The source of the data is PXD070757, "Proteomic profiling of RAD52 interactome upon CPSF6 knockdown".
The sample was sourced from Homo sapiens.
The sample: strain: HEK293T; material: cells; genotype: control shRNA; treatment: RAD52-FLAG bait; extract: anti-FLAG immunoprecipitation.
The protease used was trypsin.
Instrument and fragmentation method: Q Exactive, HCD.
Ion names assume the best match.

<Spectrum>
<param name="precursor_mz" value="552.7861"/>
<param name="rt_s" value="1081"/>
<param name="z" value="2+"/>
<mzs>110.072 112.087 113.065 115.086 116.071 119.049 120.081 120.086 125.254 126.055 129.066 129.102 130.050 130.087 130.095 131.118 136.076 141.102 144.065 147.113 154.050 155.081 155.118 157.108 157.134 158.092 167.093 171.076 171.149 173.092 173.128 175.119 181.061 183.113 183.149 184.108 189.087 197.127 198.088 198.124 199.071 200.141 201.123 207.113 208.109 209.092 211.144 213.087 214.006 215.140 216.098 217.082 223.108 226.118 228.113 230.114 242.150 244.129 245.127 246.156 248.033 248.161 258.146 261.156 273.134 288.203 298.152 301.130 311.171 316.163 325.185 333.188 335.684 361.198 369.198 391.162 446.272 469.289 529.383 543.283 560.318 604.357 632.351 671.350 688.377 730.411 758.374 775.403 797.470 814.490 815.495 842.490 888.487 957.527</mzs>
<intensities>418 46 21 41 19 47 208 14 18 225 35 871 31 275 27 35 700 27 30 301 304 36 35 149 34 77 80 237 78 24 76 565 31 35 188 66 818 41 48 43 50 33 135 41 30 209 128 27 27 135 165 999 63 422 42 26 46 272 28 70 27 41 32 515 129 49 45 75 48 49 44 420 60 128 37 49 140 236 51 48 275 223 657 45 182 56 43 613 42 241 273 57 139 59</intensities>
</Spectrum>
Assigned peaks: b(2)+ 217.082 | a(2)+ 189.087 | y(7)+ 775.403 | y(1)+ 175.119 | y(3)+ 333.188 | y(5)+ 560.318 | y(6)+ 688.377 | y(1)-H2O+ 157.108 | y(4)+ 446.272 | y(8)+ 888.487 | y(1)-NH3+ 158.092 | y(2)+ 246.156 | y(6)-H2O++ 335.684 | b(2)-H2O+ 199.071 | y(3)-NH3+ 316.163 | y(5)-NH3+ 543.283 | R-NH3 immonium 112.087 | y(6)-NH3+ 671.350 | y(7)-NH3+ 758.374
Peptide candidates:
#1 SELSQNISAR - near certain
Modifications: none | Molecular formula: C44H77N15O18 | Mass error: +0.5 ppm | Share of listed intensity explained: 33% | Measured neutral mass: 1103.558 Da | Residues whose order the peaks leave open: S1-E2